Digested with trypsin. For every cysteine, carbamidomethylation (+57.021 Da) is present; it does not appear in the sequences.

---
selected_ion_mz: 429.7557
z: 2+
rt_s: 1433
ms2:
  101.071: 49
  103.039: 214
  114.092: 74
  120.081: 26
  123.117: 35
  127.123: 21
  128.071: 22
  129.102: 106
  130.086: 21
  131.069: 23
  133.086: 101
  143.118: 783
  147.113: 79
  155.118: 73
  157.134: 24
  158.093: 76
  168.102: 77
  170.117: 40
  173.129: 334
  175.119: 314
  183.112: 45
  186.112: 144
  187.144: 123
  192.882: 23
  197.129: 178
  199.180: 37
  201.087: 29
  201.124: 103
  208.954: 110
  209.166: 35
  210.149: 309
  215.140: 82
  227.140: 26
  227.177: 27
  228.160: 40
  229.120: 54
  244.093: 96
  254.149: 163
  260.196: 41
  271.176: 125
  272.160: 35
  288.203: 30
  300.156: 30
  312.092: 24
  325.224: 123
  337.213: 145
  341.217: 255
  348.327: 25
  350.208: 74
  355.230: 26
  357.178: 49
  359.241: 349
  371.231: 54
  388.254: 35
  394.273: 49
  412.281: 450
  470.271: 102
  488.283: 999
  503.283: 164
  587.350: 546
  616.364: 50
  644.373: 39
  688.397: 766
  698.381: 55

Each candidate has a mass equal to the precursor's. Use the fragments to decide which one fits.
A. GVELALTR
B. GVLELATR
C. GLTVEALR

Candidate C, GLTVEALR. Compare the matched b and y ions: 1 for A, 1 for B and 8 for C.

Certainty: high
Labelled peaks:
143.118 → a2
158.093 → y1-NH3
173.129 → int. TV-CO
175.119 → y1
183.112 → int. TV-H2O
187.144 → int. LT-CO
197.129 → int. LT-H2O
201.087 → int. EA
201.124 → int. TV
215.140 → int. LT
229.120 → int. VE
254.149 → b3-H2O
271.176 → y2-NH3
272.160 → b3
288.203 → y2
300.156 → int. VEA
359.241 → y3
371.231 → b4
470.271 → y4-H2O
488.283 → y4
587.350 → y5
688.397 → y6